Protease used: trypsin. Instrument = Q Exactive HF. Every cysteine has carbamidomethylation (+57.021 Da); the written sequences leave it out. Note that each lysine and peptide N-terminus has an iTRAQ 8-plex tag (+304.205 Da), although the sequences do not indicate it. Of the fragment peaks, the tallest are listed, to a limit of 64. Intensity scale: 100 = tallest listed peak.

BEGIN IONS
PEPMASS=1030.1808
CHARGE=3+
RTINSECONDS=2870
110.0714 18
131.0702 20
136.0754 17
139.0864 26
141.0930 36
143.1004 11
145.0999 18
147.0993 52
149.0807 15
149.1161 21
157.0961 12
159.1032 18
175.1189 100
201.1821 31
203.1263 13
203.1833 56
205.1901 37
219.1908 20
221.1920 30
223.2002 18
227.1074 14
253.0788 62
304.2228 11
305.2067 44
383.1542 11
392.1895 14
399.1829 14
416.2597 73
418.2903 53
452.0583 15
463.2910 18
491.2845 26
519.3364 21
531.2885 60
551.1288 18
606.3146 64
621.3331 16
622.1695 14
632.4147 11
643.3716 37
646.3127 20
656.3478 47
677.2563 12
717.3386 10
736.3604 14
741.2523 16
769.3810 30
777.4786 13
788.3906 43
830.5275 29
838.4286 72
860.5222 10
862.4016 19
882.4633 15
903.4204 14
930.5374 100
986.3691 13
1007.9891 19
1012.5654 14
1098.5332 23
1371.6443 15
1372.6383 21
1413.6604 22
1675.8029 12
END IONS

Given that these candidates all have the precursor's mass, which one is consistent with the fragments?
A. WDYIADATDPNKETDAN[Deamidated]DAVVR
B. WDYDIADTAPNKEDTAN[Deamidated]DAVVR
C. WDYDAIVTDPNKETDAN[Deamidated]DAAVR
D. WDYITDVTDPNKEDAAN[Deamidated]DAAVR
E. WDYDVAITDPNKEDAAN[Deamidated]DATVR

D, peptide WDYITDVTDPNKEDAAN[Deamidated]DAAVR.

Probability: 99%
Peak identities: 175.12 = y1, 416.26 = y4, 531.29 = y5, 646.31 = y6, 717.34 = y7, 788.39 = y8, 903.42 = y9, 838.43 = y13^2, 491.28 = b1, 606.31 = b2, 769.38 = b3, 882.46 = b4, 1098.53 = b6, 1413.66 = b9, 1372.64 = b19^2, 463.29 = a1, 136.08 = immonium Y